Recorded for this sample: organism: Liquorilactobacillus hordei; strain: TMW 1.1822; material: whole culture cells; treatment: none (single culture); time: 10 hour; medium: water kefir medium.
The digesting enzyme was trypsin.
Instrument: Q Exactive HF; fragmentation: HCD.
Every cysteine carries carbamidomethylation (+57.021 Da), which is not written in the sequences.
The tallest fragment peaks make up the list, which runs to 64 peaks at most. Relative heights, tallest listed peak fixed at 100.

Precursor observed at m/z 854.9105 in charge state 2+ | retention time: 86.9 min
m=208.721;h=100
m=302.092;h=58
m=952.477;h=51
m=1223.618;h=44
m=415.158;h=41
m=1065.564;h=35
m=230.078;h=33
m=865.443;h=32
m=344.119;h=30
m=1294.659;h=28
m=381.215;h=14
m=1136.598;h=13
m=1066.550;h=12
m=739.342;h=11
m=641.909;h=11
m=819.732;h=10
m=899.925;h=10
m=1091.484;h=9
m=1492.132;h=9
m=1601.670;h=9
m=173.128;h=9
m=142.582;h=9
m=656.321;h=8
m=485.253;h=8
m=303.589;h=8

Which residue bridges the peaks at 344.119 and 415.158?
The gap equals 71.039 and corresponds to alanine (A), which has a residue mass of 71.037.

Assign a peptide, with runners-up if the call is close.
NDNAASALSGGAADLFSK
Match confidence: 99%

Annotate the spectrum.
* 381.22 = y3
* 865.44 = y9
* 952.48 = y10
* 1065.56 = y11
* 1136.60 = y12
* 1223.62 = y13
* 1294.66 = y14
* 230.08 = b2
* 344.12 = b3
* 415.16 = b4
* 739.34 = b8-H2O

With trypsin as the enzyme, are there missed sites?
Missed cleavages: none.

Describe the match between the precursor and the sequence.
The m/z should be 854.9105 in theory, so the error is 0.0 ppm.

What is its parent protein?
Protein-export membrane protein SecG (BSQ49_03180, A0A3S6QNT5, Liquorilactobacillus hordei), residues 27 to 44.